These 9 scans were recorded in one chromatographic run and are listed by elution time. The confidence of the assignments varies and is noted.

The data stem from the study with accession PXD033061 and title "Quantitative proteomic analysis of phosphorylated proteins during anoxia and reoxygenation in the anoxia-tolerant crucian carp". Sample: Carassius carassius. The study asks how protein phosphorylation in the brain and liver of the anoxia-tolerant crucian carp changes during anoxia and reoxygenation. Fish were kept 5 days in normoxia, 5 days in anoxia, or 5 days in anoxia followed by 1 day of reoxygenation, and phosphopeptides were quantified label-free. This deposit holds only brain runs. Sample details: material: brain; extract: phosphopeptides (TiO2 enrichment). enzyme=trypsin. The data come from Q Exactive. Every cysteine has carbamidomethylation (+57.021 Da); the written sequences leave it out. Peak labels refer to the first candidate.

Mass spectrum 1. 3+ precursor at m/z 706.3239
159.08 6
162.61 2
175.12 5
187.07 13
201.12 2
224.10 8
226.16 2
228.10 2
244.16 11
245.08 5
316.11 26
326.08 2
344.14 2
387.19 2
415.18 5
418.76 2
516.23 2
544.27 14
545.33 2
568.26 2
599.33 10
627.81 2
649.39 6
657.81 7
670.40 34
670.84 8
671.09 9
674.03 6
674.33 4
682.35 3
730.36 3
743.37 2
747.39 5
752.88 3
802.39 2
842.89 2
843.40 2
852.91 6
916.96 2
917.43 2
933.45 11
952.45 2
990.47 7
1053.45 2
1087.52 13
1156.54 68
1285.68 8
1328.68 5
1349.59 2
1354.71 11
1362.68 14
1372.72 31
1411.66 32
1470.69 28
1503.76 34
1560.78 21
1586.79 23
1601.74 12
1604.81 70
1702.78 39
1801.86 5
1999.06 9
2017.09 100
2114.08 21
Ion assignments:
y1	175.12
y5	670.40
y7	952.45
y10²⁺	627.81
y12	1470.69
y13	1601.74
y14	1702.78
y15	1801.86
b2	187.07
b3	316.11
b4	415.18
b5	516.23
y11-H3PO4	1285.68
y12-H3PO4	1372.72
y13-H3PO4	1503.76
y14-H3PO4	1604.81
y14-H2O²⁺	842.89
y16-H3PO4²⁺	916.96
b13-H3PO4	1349.59
a2	159.08
a4	387.19
int VT	201.12
int DE	245.08
int DEV	344.14
Hits:
  ADEVTMSESSKTT(+79.97)PRLER (0.75)
  ADEVTMSESSKT(+79.97)TPRLER (0.10)
  ADEVTMSES(+79.97)SKTTPRLER (0.05)
  ADEVTMSESS(+79.97)KTTPRLER (0.05)
The site of the modification is ambiguous.
Protein: Paralemmin-1 (LOC113110671, A0A6P6QBK8) | Precursor neutral mass: 2115.950 Da

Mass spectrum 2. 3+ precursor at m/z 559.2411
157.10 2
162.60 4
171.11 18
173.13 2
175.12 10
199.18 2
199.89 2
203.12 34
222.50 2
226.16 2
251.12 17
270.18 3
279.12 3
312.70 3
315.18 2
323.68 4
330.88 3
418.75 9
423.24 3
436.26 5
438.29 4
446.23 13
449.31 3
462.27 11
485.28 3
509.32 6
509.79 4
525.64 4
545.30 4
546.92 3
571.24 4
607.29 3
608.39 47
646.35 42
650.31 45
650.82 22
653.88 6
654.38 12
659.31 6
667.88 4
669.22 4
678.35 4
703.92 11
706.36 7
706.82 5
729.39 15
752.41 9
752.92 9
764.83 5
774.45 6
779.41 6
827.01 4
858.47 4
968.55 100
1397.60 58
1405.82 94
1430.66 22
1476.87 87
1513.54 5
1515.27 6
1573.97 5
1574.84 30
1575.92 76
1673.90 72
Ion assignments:
y1	175.12
y4	446.23
y5	545.30
y7	729.39
y12	1397.60
y13²⁺	764.83
b2	279.12
y12-H3PO4²⁺	650.31
y13-H3PO4	1430.66
a2	251.12
Hits:
  FMGQCRS(+79.97)PSVSPSR (0.90)
Explained intensity: 19% | Bond coverage: 6 of 13 | Precursor neutral mass: 1674.701 Da

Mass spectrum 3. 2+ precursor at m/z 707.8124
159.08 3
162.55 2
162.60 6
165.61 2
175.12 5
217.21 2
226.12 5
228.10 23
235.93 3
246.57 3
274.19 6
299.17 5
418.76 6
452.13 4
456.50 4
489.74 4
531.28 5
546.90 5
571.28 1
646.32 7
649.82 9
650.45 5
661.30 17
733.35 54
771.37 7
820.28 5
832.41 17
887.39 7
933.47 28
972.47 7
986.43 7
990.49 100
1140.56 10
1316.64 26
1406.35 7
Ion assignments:
y1	175.12
y2	274.19
y5	646.32
y6	733.35
y7	832.41
y8	933.47
y9	990.49
b2	159.08
y9-H2O	972.47
b3-H3PO4	228.10
Hits:
  TGS(+79.97)VGTVSDQEVR (0.98)
Explained intensity: 61% | Bond coverage: 8 of 12 | Protein: Ras-associated and pleckstrin homology domains-containing protein 1b (raph1b, A0A6P6JIA7) | Precursor neutral mass: 1413.610 Da

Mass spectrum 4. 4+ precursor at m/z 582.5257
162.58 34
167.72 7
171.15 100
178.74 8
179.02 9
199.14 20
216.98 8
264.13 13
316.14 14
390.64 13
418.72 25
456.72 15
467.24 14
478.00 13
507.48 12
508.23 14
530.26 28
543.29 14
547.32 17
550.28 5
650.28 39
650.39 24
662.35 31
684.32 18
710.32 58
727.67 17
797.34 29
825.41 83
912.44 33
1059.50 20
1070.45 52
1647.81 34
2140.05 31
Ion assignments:
y5	547.32
y6	662.35
y7	825.41
y8	912.44
y8²⁺	456.72
y9	1059.50
y9²⁺	530.26
y20³⁺	710.32
b2	199.14
b21³⁺	727.67
a2	171.15
Hits:
  VVSTGGHDLESGEFSYDSKANK (0.90)
Explained intensity: 49% | Bond coverage: 7 of 21 | Precursor neutral mass: 2326.074 Da

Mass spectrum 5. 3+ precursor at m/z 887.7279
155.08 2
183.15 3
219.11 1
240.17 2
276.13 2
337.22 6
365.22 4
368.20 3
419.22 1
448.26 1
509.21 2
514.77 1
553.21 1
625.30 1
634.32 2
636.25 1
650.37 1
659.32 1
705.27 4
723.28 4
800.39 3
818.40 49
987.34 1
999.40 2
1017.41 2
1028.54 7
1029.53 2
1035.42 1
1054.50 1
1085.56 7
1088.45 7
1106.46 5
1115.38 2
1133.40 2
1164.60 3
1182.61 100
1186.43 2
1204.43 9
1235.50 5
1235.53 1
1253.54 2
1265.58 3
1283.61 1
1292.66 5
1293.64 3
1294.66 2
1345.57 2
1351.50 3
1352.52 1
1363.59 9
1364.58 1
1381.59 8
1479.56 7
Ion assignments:
y4	419.22
y7	634.32
y9	818.40
y11	1028.54
y11²⁺	514.77
y12	1085.56
y13	1182.61
b5	553.21
b10	1133.40
b11	1204.43
b12	1351.50
b13	1479.56
y9-H2O	800.39
y13-H2O	1164.60
y14-H2O	1292.66
y14-NH3	1293.64
b4-H3PO4	368.20
b6-H2O	636.25
b7-H3PO4	723.28
b9-H2O	987.34
b10-H3PO4	1035.42
b10-H2O	1115.38
b11-H3PO4	1106.46
b11-H2O	1186.43
b12-H3PO4	1253.54
b13-H3PO4	1381.59
int PG	155.08
int AF	219.11
int FQ	276.13
int PGPI	365.22
int PSQAFQ	659.32
Hits:
  ARS(+79.97)ASTS(+79.97)PSQAFQPGPIPSSGAGSQK (0.55)
  ARS(+79.97)AST(+79.97)SPSQAFQPGPIPSSGAGSQK (0.15)
  ARSAS(+79.97)TS(+79.97)PSQAFQPGPIPSSGAGSQK (0.10)
The site of the modification is ambiguous.
Precursor neutral mass: 2660.162 Da

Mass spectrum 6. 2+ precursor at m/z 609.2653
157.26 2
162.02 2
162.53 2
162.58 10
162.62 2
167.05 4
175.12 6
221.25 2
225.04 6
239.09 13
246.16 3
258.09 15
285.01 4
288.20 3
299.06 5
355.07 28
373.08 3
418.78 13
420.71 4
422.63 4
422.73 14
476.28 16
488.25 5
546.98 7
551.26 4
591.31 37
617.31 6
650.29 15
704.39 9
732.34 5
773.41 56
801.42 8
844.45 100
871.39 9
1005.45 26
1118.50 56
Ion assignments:
y1	175.12
y2	288.20
y4	476.28
y5	591.31
y6	704.39
y7	871.39
y7-H3PO4	773.41
y8-H3PO4	844.45
y8-H3PO4²⁺	422.73
y9-H3PO4²⁺	488.25
b3-H2O	258.09
Hits:
  GSMAS(+79.97)LDSTLR (0.99)
Explained intensity: 54% | Bond coverage: 6 of 10 | Precursor neutral mass: 1216.516 Da

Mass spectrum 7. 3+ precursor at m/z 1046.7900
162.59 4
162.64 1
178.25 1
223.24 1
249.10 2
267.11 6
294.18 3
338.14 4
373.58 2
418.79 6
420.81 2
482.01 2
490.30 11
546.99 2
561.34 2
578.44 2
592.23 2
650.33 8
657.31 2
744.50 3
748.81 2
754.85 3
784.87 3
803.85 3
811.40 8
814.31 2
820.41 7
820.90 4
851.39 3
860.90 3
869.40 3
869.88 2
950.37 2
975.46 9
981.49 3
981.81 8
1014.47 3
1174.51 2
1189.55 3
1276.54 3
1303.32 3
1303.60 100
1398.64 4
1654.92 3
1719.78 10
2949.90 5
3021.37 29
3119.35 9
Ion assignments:
y2	294.18
y4	490.30
y5	561.34
y11	1303.60
b2	267.11
b3	338.14
b2-H2O	249.10
b6-H2O	657.31
b13-H3PO4²⁺	748.81
b15-H3PO4²⁺	869.40
Hits:
  EHALSHIS(+79.97)DES(+79.97)LDKIPEEEEEAPVFK (0.30)
  EHALS(+79.97)HIS(+79.97)DESLDKIPEEEEEAPVFK (0.30)
  EHALS(+79.97)HISDES(+79.97)LDKIPEEEEEAPVFK (0.30)
The site of the modification is ambiguous.
Protein: Phosphate transporter (LOC113096334, A0A6P6P942) | Precursor neutral mass: 3137.348 Da

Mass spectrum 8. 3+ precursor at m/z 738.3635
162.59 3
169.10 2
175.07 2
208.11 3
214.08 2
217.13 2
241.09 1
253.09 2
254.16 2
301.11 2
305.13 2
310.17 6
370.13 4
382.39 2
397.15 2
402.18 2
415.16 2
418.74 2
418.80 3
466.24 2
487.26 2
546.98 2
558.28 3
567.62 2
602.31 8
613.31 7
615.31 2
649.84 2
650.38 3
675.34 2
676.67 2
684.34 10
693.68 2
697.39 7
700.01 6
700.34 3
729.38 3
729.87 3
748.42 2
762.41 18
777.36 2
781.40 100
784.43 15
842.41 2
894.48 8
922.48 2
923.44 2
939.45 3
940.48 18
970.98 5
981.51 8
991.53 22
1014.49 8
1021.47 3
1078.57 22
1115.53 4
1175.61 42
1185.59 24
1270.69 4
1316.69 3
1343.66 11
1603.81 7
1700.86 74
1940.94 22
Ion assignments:
y4	466.24
y5	613.31
y6	684.34
y7	781.40
y8	894.48
y9	981.51
y10	1078.57
y11	1175.61
b2	254.16
b7	697.39
b8	784.43
b3-NH3²⁺	162.59
b10-H3PO4	940.48
int PA	169.10
int SS	175.07
Hits:
  RPSVSLGSSS(+79.97)PPSLPAFAGYR (0.75)
  RPSVSLGSS(+79.97)SPPSLPAFAGYR (0.20)
The site of the modification is ambiguous.
Protein: Rho GTPase-activating protein 35 (arhgap35a, A0A6P6QZ83) | Precursor neutral mass: 2212.069 Da

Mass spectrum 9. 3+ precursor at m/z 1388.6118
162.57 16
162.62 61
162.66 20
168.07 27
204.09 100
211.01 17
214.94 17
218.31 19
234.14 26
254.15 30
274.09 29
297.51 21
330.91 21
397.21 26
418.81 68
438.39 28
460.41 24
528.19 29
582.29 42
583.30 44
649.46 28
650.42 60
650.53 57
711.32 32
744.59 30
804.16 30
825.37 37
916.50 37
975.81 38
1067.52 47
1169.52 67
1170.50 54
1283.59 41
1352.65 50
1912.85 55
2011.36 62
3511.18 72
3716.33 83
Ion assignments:
y2	234.14
y3	397.21
y5	582.29
y6	711.32
y7	825.37
y10	1169.52
b13	1352.65
b3-H2O	254.15
b6-H2O	583.30
Hits:
  ATVISEIPSHDAMVTLDEVS(+79.97)EGEEDFLNETNEGQYSK (0.30)
  ATVISEIPSHDAMVT(+79.97)LDEVSEGEEDFLNETNEGQYSK (0.25)
The site of the modification is ambiguous.
Precursor neutral mass: 4162.814 Da